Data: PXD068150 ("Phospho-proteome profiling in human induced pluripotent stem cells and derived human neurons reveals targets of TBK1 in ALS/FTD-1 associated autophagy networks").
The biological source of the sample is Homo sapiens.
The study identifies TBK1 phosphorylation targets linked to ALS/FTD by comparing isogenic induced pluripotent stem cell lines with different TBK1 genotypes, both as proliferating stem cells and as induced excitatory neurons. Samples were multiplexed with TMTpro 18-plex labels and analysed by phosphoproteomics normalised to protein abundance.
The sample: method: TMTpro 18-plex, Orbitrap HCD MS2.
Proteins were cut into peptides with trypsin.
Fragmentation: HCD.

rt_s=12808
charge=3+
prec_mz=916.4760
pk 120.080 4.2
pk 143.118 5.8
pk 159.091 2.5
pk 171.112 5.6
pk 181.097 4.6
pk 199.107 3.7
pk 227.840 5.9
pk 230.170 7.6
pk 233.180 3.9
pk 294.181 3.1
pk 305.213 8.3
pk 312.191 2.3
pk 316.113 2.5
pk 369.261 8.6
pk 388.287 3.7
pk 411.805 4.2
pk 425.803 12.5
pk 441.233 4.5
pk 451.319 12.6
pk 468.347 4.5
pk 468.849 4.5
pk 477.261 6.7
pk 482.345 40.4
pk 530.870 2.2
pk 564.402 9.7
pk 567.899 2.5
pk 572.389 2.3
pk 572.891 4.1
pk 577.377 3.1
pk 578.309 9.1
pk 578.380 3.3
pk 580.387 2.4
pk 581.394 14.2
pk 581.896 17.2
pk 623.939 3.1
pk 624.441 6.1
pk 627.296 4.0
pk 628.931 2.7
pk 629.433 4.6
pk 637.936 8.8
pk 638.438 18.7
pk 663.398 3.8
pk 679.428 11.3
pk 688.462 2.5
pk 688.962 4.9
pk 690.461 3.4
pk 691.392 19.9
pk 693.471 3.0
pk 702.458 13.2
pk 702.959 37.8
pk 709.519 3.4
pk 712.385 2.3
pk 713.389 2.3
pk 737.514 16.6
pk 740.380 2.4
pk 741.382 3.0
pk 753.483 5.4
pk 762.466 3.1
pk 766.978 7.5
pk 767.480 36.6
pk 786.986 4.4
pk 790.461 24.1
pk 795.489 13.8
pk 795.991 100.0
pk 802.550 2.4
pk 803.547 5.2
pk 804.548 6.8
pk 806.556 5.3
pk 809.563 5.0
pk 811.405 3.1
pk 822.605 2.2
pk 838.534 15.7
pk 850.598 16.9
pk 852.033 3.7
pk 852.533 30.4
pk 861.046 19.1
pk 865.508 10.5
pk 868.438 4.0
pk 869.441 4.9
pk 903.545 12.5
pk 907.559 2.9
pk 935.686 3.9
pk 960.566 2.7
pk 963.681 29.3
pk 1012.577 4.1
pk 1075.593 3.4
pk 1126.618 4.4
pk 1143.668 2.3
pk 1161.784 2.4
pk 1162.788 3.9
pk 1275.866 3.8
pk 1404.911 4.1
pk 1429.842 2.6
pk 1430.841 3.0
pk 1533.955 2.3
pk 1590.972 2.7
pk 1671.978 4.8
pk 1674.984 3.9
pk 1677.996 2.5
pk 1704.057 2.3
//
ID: (+304.21)-GDTLVLGDM(+15.99)DGNLNFWDLK(+304.21), probability 99%
Formula: C110[13C]14H193N25[15N]4O38S
Calculated mass: 2746.4133 Da
Share of listed intensity explained: 18%
Protein match: WD repeat-containing protein 11 (WDR11, Q9BZH6)
Position in protein: 720-738
Protein's organism: Homo sapiens
Observed mass: 2746.406 Da
Order not shown by the fragments: G1-D2, M9-L13
Ions assigned: {"120.080": "imm(F)", "159.091": "imm(W)", "305.213": "intact tag", "451.319": "y1", "477.261": "b2", "564.402": "y2", "578.309": "b3", "663.398": "a4", "679.428": "y3", "691.392": "b4", "762.466": "a5", "790.461": "b5", "865.508": "y4", "903.545": "b6", "960.566": "b7", "1012.577": "y5", "1075.593": "b8", "1126.618": "y6"}